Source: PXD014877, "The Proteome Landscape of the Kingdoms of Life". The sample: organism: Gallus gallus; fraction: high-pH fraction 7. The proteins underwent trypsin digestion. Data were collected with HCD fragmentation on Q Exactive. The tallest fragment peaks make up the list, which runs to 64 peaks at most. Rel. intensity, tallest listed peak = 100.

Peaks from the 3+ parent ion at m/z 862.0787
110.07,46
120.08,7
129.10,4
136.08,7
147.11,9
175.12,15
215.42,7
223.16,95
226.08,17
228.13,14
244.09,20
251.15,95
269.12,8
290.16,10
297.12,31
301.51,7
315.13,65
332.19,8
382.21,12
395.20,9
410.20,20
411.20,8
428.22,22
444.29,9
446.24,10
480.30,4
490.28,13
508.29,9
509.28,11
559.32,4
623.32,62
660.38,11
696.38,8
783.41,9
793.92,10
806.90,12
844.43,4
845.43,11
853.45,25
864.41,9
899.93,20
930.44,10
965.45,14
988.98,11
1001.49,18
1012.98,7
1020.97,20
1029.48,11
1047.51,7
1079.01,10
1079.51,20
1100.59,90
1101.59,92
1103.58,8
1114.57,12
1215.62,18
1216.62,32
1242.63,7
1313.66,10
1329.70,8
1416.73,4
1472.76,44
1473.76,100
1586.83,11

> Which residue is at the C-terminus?
Lysine (K)

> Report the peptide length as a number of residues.
A total of 24 residues.

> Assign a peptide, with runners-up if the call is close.
ENALVQMADGNQAQLAM[Oxidation]SHLNGQK 99%

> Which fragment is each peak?
y1 at 147.11 | y3 at 332.19 | y4 at 446.24 | y5 at 559.32 | y6 at 696.38 | y7 at 783.41 | y8 at 930.44 | y9 at 1001.49 | y10 at 1114.57 | y11 at 1242.63 | y12 at 1313.66 | y15^2 at 806.90 | y16^2 at 864.41 | y17^2 at 899.93 | y18^2 at 965.45 | y20^2 at 1079.01 | b2 at 244.09 | b3 at 315.13 | b4 at 428.22 | y1-H2O at 129.10 | y19-NH3^2 at 1020.97 | b2-H2O at 226.08 | b3-H2O at 297.12 | b4-H2O at 410.20 | imm H at 110.07 | y20^2 iso1 at 1079.51
Likely interfering peptide: HIGSIDPSC[Carbamidomethyl]NVVGVIR (2+), giving y1 at 175.12 | b2 at 251.15 | b4 at 395.20 | y4 at 444.29 | b5 at 508.29 | b6 at 623.32 | y10 at 1100.59 | y11 at 1215.62 | y14 at 1472.76